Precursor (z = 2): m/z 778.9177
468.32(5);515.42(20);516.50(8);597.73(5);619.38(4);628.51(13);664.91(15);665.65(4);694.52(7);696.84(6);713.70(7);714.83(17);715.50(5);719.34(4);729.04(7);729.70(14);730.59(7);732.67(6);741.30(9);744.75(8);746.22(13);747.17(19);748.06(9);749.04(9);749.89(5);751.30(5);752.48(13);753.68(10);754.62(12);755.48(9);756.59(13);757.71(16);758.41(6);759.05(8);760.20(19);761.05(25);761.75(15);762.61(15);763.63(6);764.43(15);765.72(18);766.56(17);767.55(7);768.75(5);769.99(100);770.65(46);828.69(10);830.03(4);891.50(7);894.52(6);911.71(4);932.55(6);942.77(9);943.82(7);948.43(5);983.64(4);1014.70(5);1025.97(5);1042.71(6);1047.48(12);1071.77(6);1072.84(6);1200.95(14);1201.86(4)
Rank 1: EVKEENVTLGPSVR
Conf.: secure
Theoretical neutral mass: 1555.8206 Da | Precursor mass error: +0.2 ppm | Matched intensity: 31% | Cleavages seen: 5 of 13 | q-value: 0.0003 | Source protein: 40S ribosomal protein S14 (SELMODRAFT_183051, D8SVD4) | Location: 9-22 | Organism: Selaginella moellendorffii | Precursor neutral mass: 1555.821 Da | Stretches of unproven order: V2-K3, N6-T8, G10-R14
Fragment assignments: 515.42 -> y5; 516.50 -> y5 isotope; 628.51 -> y6; 714.83 -> y13 2+; 729.70 -> y7 or b6; 769.99 -> precursor-H2O 2+; 828.69 -> y8 or b7; 911.71 -> b8-H2O; 942.77 -> y9; 943.82 -> y9 isotope; 1042.71 -> b9; 1200.95 -> y11; 1201.86 -> y11 isotope

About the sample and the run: Taxonomy: Selaginella moellendorffii. Co-fractionation mass spectrometry of a native protein extract from the spike moss Selaginella moellendorffii to discover conserved protein complexes. One extract from green tissue was separated by size exclusion chromatography and by a triple-column ion exchange series, and each fraction was analysed by LC-MS/MS. Experimental condition: run type: fraction series; material: green tissue; extract: native protein extract, size exclusion chromatography; fraction: SEC fraction 04. Digested with trypsin. The data come from Orbitrap Fusion Lumos. MS2 resolution: low (0.5 m/z tolerance).